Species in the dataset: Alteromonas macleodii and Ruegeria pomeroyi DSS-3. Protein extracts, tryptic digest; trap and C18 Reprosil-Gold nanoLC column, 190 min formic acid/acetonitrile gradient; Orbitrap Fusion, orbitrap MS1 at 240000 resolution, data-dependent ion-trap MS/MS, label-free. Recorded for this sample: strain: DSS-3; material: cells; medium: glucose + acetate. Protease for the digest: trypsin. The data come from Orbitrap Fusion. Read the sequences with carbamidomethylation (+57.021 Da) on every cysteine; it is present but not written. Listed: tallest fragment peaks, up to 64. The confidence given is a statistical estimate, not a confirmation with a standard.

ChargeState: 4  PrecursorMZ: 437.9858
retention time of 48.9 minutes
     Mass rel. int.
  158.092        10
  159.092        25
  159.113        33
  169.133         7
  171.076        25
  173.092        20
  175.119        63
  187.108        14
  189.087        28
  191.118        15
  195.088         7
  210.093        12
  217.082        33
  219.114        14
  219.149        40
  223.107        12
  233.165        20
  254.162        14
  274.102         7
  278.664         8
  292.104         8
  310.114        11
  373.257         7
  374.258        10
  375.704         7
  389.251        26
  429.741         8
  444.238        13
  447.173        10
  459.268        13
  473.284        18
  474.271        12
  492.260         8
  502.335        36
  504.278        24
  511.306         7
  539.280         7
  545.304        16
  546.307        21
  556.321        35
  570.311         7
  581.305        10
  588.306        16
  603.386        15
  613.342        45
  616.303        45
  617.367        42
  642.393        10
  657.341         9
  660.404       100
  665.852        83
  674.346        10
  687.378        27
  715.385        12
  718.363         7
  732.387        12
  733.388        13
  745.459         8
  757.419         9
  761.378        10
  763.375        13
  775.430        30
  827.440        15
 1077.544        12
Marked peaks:
- 175.119: y(1)
- 459.268: y(4)
- 556.321: y(5)
- 278.664: y(5) 2+
- 613.342: y(6)
- 375.704: y(7) 2+
- 1077.544: y(10)
- 539.280: y(10) 2+
- 665.852: y(12) 2+
- 444.238: y(12) 3+
- 715.385: y(13) 2+
- 173.092: b(2)
- 674.346: b(13) 2+
- 158.092: y(1)-NH3
- 657.341: y(12)-NH3 2+
- 588.306: b(11)-H2O 2+
- 581.305: int. PRPTE
- 718.363: int. PRPTEH
Call: TAFVPRPTEHGPGQVR (99%)
PTMs: none
Mass error: +1.3 ppm
Explained intensity: 30%
Source protein: (S)-2-haloacid dehalogenase (SPO2473, Q5LQL5)
Precursor neutral mass: 1747.914 Da
Order not shown by the fragments: T1-A2, P5-R6, P7-E9, Q14-V15